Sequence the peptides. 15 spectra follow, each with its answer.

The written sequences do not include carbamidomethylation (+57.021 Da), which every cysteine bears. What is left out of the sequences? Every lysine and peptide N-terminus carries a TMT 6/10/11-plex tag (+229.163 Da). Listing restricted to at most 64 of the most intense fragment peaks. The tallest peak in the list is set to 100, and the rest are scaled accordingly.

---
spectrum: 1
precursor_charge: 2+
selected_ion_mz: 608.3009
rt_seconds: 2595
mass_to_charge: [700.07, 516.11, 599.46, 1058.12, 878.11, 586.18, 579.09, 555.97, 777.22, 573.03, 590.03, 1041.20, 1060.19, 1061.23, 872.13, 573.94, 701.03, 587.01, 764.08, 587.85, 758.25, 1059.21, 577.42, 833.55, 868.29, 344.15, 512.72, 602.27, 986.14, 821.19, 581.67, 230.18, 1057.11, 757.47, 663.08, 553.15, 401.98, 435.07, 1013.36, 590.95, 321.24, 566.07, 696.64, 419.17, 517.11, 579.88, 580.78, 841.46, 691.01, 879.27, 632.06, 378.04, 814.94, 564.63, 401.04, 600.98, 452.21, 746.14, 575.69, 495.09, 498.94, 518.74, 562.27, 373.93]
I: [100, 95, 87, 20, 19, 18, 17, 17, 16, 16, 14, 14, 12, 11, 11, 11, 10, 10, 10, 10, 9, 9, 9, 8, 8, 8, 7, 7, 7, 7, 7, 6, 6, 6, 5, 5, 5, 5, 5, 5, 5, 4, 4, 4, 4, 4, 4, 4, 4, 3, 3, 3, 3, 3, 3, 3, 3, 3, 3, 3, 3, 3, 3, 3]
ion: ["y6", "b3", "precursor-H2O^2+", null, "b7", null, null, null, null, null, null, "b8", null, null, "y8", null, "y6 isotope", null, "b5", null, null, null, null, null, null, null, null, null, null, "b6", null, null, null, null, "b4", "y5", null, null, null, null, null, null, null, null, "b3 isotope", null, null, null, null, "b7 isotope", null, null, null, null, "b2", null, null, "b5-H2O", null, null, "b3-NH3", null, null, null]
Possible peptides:
1. NGDFTGGYR | near certain
PTMs: only the fixed ones; Formula: C50[13C]4H79N14[15N]O17; Cleavages seen: 8 of 8; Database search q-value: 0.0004; Protein: Neuronal tyrosine-phosphorylated phosphoinositide-3-kinase adapter 1 (Nyap1, Q6PFX7); Protein's organism: Mus musculus; Neutral mass: 1214.587 Da

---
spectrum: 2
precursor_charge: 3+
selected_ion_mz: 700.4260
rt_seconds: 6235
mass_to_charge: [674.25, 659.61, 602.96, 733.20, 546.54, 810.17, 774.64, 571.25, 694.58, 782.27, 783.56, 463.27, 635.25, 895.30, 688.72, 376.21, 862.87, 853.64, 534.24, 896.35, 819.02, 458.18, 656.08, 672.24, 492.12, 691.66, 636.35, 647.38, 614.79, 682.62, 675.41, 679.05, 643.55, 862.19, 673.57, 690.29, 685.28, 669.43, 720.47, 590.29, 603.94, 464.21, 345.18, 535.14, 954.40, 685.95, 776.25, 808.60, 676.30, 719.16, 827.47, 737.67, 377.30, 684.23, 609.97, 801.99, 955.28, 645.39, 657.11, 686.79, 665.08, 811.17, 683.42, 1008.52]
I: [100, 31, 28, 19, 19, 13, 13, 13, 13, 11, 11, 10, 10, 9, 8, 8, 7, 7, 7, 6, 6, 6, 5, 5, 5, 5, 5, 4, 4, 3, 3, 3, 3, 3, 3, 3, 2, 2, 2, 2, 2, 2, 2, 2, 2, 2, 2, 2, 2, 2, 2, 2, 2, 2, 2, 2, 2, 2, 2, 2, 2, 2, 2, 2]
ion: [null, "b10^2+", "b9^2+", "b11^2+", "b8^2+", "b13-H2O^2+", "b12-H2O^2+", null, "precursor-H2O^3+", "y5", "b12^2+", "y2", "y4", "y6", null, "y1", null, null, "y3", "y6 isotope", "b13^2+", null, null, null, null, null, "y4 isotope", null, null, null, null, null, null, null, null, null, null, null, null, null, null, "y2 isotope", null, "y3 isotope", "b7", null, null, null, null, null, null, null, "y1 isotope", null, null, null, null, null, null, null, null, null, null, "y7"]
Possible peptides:
1. LIANLAEHILFTASK | near certain
PTMs: only the fixed ones; Formula: C92[13C]8H165N21[15N]2O25; Cleavages seen: 8 of 14; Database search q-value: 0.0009; Protein: Glycerol-3-phosphate acyltransferase 1, mitochondrial (Gpam, Q61586); Protein's organism: Mus musculus; Neutral mass: 2098.256 Da

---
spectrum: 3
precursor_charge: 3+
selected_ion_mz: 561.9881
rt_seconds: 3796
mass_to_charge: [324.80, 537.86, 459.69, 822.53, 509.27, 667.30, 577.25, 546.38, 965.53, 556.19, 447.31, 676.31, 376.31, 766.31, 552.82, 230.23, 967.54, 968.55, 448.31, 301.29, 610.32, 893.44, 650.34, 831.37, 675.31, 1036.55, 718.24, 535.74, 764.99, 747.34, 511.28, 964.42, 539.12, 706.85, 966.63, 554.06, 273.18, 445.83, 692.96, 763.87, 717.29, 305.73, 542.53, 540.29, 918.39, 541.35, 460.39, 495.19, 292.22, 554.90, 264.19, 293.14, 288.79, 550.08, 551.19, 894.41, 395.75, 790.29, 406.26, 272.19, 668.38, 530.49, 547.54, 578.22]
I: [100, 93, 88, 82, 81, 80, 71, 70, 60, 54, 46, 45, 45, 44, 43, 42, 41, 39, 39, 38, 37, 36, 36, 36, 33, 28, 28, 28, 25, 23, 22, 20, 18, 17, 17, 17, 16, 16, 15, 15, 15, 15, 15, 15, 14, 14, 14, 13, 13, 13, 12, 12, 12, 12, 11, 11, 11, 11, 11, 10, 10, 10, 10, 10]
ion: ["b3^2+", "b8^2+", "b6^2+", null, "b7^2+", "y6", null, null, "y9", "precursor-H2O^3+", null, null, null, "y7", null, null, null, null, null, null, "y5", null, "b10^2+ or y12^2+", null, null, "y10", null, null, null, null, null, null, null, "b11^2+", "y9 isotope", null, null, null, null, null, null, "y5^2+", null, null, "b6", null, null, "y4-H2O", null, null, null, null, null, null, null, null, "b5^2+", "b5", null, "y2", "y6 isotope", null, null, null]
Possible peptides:
1. RFDAAQVGPQIPR | near certain
PTMs: only the fixed ones; Formula: C72[13C]4H123N22[15N]O20; Cleavages seen: 7 of 12; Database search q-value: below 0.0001; Protein: F-box/LRR-repeat protein 15 (Fbxl15, Q91W61); Protein's organism: Mus musculus; Neutral mass: 1682.942 Da

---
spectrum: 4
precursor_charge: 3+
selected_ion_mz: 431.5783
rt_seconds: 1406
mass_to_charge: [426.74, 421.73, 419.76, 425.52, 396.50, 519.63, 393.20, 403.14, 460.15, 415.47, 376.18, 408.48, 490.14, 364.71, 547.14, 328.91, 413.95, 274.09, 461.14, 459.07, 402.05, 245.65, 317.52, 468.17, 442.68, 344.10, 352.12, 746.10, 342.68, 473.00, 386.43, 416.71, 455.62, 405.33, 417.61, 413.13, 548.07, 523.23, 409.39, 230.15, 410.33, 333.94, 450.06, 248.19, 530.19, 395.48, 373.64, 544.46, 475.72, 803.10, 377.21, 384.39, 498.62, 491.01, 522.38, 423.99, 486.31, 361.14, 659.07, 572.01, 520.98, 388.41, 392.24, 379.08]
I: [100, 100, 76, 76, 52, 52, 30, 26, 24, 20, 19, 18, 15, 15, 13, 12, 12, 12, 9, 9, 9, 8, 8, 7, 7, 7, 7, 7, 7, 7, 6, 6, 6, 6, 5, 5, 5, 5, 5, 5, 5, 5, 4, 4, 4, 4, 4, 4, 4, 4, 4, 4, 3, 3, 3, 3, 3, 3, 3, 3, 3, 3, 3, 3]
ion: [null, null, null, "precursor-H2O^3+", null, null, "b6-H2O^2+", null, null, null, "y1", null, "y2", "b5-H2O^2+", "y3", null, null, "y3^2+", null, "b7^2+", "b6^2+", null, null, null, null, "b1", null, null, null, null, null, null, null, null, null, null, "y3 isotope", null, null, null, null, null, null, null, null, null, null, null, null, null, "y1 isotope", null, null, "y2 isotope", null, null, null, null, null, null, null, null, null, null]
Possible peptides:
1. NLDSSGNK | very likely
PTMs: only the fixed ones; Formula: C48[13C]8H95N13[15N]2O19; Cleavages seen: 4 of 7; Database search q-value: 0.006; Protein: Scaffold attachment factor B1 (Safb, D3YXK2); Protein's organism: Mus musculus; Neutral mass: 1291.713 Da

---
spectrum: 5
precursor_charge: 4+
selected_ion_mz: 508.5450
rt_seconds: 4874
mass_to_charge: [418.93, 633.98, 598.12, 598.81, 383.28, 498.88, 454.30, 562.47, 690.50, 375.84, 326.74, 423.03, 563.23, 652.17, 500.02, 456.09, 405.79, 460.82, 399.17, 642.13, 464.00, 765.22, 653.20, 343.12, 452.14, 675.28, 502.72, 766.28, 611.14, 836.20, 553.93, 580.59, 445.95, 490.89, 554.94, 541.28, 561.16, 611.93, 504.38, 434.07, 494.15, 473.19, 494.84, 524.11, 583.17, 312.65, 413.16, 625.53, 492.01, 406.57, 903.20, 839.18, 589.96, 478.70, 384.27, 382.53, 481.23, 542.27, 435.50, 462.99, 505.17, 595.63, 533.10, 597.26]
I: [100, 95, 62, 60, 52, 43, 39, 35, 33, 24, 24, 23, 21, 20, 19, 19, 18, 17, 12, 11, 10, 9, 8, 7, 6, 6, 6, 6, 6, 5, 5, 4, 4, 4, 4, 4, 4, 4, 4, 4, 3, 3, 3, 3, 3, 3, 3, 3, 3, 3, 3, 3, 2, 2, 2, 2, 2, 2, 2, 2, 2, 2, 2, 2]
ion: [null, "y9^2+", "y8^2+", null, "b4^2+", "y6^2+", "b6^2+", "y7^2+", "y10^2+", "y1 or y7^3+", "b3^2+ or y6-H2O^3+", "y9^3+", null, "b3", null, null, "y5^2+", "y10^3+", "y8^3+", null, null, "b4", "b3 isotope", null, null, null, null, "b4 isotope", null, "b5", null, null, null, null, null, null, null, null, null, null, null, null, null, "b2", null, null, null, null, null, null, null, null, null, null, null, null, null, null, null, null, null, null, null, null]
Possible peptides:
1. FFQLAAQWPTHVK | near certain
PTMs: only the fixed ones; Formula: C93[13C]8H149N21[15N]2O21; Cleavages seen: 7 of 12; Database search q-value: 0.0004; Protein: Phosphofurin acidic cluster sorting protein 1 (Pacs1, Q8K212); Protein's organism: Mus musculus; Neutral mass: 2030.151 Da

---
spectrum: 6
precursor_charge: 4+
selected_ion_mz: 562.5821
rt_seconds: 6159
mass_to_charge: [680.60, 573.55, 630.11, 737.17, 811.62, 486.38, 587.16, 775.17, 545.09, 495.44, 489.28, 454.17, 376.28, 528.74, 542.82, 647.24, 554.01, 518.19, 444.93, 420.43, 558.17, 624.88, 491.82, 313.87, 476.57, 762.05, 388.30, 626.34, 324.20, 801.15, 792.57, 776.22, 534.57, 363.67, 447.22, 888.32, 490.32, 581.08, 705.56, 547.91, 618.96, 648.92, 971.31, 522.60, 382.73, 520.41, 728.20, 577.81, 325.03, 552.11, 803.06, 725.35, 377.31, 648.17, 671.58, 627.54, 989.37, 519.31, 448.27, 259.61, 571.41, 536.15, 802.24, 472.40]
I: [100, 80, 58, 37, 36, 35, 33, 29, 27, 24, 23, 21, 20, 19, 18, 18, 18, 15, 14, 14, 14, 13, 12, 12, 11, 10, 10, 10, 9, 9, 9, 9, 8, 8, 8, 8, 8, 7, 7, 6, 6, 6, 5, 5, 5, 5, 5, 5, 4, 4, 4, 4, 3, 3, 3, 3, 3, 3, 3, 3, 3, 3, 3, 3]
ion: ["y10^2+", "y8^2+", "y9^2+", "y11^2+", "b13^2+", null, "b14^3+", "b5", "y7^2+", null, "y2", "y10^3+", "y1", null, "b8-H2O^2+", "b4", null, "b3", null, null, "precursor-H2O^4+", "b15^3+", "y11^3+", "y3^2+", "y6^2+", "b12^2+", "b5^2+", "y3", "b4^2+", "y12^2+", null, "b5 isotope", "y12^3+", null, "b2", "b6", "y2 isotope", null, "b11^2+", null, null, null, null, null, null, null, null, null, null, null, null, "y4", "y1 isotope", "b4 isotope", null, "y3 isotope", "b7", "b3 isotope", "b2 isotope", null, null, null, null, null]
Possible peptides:
1. GCAEQLTLGHLLVHLK | near certain
PTMs: only the fixed ones; Formula: C95[13C]8H173N25[15N]2O26S; Cleavages seen: 14 of 15; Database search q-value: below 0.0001; Protein: TNF receptor-associated factor 3 (Traf3, Q60803); Protein's organism: Mus musculus; Neutral mass: 2246.299 Da

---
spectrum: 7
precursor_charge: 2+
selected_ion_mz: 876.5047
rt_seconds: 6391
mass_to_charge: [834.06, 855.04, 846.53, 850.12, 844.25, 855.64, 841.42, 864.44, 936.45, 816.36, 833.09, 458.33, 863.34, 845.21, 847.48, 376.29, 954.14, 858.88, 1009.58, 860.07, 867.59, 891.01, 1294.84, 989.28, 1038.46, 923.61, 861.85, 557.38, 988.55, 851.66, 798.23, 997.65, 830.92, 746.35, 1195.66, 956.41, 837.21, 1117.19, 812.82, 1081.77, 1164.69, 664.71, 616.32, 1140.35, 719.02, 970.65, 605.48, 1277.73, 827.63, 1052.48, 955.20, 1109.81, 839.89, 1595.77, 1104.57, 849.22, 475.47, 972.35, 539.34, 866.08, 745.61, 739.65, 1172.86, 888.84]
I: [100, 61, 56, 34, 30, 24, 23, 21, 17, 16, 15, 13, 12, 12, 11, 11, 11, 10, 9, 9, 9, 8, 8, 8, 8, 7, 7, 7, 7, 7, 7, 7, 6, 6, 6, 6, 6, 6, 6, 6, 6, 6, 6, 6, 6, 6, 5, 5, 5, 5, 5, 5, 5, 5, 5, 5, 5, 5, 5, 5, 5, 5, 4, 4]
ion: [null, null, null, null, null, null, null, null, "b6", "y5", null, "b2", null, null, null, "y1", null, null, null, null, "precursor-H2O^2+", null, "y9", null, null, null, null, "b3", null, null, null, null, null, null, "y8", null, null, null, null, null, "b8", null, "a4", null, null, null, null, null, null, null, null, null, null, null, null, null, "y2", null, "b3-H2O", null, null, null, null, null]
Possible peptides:
1. LDVSYEPMIVK | very likely
PTMs: only the fixed ones; Formula: C75[13C]8H136N14[15N]2O22S; Cleavages seen: 6 of 10; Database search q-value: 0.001; Protein: E3 ubiquitin-protein ligase MYCBP2 (Mycbp2, Q7TPH6); Protein's organism: Mus musculus; Neutral mass: 1750.995 Da

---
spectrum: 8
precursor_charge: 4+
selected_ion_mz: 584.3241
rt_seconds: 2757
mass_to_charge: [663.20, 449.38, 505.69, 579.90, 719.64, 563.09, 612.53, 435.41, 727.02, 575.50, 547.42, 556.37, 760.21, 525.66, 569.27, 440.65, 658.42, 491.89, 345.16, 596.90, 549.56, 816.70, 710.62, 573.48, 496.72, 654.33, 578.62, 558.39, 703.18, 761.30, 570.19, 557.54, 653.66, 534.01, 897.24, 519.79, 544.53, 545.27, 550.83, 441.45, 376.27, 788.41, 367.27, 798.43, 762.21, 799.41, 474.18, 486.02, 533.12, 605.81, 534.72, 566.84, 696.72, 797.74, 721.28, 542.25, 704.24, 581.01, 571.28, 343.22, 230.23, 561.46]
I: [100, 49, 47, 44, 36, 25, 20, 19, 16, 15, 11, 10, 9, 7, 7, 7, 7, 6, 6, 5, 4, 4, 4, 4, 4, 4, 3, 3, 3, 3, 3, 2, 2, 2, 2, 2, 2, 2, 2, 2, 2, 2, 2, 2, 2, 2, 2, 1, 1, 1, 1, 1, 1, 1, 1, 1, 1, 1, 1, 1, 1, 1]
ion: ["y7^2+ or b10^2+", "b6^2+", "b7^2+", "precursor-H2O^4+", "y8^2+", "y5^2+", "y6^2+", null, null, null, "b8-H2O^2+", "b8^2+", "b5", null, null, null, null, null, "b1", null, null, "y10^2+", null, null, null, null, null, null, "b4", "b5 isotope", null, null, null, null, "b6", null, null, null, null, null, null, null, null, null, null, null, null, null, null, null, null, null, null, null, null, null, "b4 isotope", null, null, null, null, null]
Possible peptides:
1. DCPTGHLTVDEFKK | near certain
PTMs: only the fixed ones; Formula: C95[13C]12H171N22[15N]3O30S; Cleavages seen: 7 of 13; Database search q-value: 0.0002; Protein: Hippocalcin-like protein 1 (Hpcal1, P62748); Protein's organism: Mus musculus; Neutral mass: 2333.267 Da

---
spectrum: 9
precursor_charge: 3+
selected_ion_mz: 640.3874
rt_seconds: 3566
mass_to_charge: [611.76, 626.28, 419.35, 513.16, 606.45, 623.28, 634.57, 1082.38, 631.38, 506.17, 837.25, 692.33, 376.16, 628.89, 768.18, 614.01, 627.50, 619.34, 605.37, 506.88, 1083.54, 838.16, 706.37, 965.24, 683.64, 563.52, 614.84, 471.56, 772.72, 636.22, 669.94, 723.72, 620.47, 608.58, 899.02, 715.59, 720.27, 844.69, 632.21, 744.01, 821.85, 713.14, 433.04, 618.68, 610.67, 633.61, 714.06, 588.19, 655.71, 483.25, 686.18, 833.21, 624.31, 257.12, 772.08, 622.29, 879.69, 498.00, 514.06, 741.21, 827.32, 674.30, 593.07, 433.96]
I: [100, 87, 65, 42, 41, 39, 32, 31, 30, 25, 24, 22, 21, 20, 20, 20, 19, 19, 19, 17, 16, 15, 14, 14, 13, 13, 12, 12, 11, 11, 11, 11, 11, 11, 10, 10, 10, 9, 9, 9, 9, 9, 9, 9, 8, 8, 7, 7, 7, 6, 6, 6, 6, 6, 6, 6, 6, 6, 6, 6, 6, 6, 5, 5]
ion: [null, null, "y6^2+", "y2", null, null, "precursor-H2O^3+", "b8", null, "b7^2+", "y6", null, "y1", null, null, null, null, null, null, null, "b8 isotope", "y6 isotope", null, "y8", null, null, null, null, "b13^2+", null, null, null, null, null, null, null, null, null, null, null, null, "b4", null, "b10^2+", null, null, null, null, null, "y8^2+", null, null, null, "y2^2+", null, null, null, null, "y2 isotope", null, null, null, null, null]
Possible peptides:
1. LLEQLQGAPGAVHK | very likely
PTMs: only the fixed ones; Formula: C81[13C]8H149N21[15N]2O23; Cleavages seen: 7 of 13; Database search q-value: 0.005; Protein: mRNA-decapping enzyme 1B (Dcp1b, Q3U564); Protein's organism: Mus musculus; Neutral mass: 1918.140 Da

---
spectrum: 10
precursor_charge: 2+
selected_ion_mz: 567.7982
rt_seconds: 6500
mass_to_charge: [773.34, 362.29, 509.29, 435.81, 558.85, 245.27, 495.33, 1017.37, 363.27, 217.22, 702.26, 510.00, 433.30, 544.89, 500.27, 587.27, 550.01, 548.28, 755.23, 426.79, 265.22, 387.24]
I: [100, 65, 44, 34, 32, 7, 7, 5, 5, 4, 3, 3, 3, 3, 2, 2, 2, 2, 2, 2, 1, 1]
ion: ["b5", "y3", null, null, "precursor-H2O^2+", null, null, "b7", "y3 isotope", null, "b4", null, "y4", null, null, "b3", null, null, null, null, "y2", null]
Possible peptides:
1. DLEDAPFV | near certain
PTMs: only the fixed ones; Formula: C49[13C]4H80N9[15N]O17; Cleavages seen: 5 of 7; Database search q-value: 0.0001; Protein: Transcription elongation factor A protein-like 5 (Tceal5, Q8CCT4); Protein's organism: Mus musculus; Neutral mass: 1133.582 Da

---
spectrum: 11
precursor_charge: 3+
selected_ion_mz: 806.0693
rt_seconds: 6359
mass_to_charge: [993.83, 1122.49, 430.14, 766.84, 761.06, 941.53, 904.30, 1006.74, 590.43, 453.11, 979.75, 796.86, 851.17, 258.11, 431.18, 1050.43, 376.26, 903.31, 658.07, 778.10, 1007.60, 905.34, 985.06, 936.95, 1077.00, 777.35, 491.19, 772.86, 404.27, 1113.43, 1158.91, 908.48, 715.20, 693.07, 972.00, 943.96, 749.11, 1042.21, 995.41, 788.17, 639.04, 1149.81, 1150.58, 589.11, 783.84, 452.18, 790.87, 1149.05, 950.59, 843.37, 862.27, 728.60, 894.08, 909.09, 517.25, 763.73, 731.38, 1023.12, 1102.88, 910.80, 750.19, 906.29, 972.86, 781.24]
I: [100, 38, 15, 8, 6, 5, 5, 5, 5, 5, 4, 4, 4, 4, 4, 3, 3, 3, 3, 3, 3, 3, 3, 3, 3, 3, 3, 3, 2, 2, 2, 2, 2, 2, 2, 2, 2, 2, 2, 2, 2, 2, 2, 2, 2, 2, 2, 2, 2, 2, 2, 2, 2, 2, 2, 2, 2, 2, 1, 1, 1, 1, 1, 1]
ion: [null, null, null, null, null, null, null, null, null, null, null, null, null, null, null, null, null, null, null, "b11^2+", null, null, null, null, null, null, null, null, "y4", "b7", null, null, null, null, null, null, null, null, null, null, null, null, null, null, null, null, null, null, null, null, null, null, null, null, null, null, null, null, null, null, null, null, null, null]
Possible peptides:
1. EM[Oxidation]YSVEEAEQLMTLISAAR | very likely
PTMs: oxidation on M2; Formula: C100[13C]4H171N24[15N]O36S2; Cleavages seen: 3 of 18; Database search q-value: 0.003; Protein: Protein O-GlcNAcase (Oga, Q9EQQ9); Protein's organism: Mus musculus; Neutral mass: 2415.186 Da

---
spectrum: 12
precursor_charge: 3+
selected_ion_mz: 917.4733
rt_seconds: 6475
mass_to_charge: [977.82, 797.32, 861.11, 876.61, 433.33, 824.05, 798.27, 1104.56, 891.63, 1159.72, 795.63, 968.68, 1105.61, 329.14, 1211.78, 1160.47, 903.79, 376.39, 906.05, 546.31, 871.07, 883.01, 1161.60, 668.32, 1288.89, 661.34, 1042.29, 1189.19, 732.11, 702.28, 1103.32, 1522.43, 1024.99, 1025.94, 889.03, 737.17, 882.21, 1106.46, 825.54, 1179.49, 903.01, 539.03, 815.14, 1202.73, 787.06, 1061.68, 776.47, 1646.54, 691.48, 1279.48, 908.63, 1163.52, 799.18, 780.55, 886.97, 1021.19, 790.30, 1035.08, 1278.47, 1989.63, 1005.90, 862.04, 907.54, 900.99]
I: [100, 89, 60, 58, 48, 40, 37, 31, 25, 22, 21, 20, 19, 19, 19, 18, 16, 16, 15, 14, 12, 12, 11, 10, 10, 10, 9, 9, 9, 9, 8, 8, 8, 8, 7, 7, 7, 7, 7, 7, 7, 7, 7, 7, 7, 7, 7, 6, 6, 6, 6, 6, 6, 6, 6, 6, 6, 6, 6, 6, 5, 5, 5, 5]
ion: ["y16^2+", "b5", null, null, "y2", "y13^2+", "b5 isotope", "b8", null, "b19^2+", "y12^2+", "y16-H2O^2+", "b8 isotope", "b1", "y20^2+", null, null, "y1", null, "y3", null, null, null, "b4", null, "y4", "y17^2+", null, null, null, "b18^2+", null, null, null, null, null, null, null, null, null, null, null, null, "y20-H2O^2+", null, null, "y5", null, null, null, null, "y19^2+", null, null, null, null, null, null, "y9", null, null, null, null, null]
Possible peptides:
1. VPLEEPPLGPDVEEEDDDLGK | near certain
PTMs: only the fixed ones; Formula: C115[13C]8H194N24[15N]2O44; Cleavages seen: 12 of 20; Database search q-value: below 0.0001; Protein: Anion exchange protein 3 (Slc4a3, P16283); Protein's organism: Mus musculus; Neutral mass: 2749.398 Da

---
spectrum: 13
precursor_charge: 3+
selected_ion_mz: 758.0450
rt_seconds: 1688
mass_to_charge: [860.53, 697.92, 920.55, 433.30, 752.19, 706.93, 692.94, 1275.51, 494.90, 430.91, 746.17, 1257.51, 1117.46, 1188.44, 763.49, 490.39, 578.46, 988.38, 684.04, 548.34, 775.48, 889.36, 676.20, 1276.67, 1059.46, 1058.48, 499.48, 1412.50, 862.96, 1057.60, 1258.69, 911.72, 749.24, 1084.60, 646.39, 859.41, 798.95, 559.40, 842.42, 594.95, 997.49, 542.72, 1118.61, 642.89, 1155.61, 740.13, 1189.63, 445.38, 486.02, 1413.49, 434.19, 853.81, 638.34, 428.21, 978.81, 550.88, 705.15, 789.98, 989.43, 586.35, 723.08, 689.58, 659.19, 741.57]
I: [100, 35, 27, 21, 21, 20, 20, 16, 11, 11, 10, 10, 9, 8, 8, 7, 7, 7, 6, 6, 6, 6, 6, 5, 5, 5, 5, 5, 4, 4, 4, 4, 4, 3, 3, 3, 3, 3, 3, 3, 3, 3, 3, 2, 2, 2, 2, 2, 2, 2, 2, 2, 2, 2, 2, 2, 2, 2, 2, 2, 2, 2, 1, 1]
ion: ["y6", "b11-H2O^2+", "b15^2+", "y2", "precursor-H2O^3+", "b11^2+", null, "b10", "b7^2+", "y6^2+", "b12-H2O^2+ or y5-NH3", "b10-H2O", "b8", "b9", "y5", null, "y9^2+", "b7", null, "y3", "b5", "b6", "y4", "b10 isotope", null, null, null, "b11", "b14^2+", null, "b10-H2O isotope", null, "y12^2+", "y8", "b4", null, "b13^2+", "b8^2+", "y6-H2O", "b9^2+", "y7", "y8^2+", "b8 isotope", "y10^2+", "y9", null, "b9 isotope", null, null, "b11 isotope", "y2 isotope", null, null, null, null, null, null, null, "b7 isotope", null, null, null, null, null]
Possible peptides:
1. SNSQENVEASHPSQDGK | near certain
PTMs: only the fixed ones; Formula: C87[13C]8H152N26[15N]2O36; Cleavages seen: 12 of 16; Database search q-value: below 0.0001; Protein: Amyloid-beta A4 precursor protein-binding family A member 1 (Apba1, B2RUJ5); Protein's organism: Mus musculus; Neutral mass: 2271.113 Da

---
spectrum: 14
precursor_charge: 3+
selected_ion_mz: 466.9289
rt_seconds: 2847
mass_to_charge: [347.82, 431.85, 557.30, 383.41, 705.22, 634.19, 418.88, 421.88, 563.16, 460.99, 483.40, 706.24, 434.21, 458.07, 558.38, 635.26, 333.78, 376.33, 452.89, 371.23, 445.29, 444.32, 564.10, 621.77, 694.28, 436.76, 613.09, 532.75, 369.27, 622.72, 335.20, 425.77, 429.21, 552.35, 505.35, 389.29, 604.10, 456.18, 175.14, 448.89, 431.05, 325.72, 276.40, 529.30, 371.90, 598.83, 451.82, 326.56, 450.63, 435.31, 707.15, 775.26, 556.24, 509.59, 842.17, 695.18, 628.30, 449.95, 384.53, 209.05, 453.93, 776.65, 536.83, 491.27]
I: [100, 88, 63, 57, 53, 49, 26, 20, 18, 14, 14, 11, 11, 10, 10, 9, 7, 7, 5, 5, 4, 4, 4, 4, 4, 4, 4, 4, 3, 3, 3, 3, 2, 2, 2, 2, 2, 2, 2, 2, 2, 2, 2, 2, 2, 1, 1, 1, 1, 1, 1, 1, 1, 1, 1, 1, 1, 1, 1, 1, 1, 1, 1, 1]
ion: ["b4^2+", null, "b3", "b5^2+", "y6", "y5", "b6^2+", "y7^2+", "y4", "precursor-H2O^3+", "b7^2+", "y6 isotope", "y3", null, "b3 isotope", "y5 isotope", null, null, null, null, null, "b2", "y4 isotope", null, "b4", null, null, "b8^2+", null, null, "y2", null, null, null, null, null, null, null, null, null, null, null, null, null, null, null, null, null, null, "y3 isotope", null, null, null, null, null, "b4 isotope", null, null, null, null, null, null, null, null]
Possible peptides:
1. TLLHAAEVCR | near certain
PTMs: only the fixed ones; Formula: C57[13C]4H104N17[15N]O17S; Cleavages seen: 7 of 9; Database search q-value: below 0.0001; Protein: F-box only protein 41 (Fbxo41, Q6NS60); Protein's organism: Mus musculus; Neutral mass: 1397.765 Da

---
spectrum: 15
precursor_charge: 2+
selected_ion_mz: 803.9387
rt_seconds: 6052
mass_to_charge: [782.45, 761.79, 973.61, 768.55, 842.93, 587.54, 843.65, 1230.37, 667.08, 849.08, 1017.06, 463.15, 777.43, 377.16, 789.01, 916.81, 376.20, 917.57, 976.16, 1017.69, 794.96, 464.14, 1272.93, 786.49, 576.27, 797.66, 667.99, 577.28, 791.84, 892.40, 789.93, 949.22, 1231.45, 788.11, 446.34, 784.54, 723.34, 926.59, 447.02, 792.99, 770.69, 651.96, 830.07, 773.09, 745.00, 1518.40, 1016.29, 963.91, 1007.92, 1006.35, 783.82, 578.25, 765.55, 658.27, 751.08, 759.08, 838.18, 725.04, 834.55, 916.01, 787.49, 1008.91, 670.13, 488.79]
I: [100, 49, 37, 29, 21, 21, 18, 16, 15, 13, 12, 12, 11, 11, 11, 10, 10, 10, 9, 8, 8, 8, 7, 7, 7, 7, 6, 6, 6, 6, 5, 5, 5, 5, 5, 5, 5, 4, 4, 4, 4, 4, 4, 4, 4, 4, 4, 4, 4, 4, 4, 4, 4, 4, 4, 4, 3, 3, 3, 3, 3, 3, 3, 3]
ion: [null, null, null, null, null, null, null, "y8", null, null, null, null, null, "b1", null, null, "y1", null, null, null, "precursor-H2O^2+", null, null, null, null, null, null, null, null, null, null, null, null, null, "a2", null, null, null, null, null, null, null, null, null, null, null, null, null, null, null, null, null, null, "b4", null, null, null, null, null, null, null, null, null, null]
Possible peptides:
1. FPALSYYCK | very likely
PTMs: only the fixed ones; Formula: C71[13C]8H117N13[15N]2O18S; Cleavages seen: 3 of 8; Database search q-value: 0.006; Protein: Phosphatidylinositol-3-phosphate phosphatase MTMR7 (Mtmr7, Q9Z2C9); Protein's organism: Mus musculus; Neutral mass: 1605.863 Da

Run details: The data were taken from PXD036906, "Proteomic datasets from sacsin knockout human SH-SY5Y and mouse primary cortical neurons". The sample was sourced from Mus musculus. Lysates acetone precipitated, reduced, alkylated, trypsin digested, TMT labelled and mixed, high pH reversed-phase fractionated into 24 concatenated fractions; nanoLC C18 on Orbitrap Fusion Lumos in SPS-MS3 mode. Peptides were generated by digestion with trypsin. Fragmentation technique: CID. Fragment tolerance: 0.5 m/z.